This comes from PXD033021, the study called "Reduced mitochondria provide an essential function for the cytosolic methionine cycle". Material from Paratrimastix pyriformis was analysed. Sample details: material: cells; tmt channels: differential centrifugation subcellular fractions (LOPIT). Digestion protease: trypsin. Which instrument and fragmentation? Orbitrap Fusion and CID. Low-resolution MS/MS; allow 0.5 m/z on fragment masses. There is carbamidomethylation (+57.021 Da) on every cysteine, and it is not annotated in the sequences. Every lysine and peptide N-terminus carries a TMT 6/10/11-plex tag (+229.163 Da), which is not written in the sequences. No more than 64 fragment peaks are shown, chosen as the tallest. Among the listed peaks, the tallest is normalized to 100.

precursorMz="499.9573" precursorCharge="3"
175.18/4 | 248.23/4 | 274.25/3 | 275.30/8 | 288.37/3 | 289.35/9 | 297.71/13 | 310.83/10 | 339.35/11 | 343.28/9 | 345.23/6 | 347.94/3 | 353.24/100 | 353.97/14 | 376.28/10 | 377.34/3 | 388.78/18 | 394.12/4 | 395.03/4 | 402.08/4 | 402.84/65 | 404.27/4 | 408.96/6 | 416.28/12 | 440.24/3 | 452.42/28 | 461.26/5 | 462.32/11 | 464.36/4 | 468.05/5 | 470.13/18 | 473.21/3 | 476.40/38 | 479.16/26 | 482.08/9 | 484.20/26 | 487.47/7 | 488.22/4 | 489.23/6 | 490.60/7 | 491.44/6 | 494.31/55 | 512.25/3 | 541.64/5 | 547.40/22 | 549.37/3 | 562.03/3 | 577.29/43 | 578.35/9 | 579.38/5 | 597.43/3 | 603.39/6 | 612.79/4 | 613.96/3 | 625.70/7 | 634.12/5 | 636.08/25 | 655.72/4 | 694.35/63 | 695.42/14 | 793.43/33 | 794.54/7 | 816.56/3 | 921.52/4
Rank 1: IPHQVFMAAVR (prob. 99%)
Calculated mass: 1496.8489 Da
Explained intensity: 58%
From protein: UBR-type domain-containing protein (PAPYR_8638, A0ABQ8UDN7)
Location: 1024-1034
Taxon: Paratrimastix pyriformis
Precursor neutral mass: 1496.850 Da
Order taken from the database: none
Assigned peaks: 175.18 [y1]; 345.23 [y3]; 416.28 [y4]; 547.40 [y5]; 694.35 [y6]; 793.43 [y7]; 921.52 [y8]; 461.26 [y8(2+)]; 343.28 [b1]; 440.24 [b2]; 289.35 [b3(2+)]; 353.24 [b4(2+)]; 402.84 [b5(2+)]; 476.40 [b6(2+)]; 612.79 [b9(2+)]; 549.37 [a3]; 577.29 [b8(2+) or b3]; 494.31 [parent-H2O(3+)]; 695.42 [y6 iso1]; 794.54 [y7 iso1]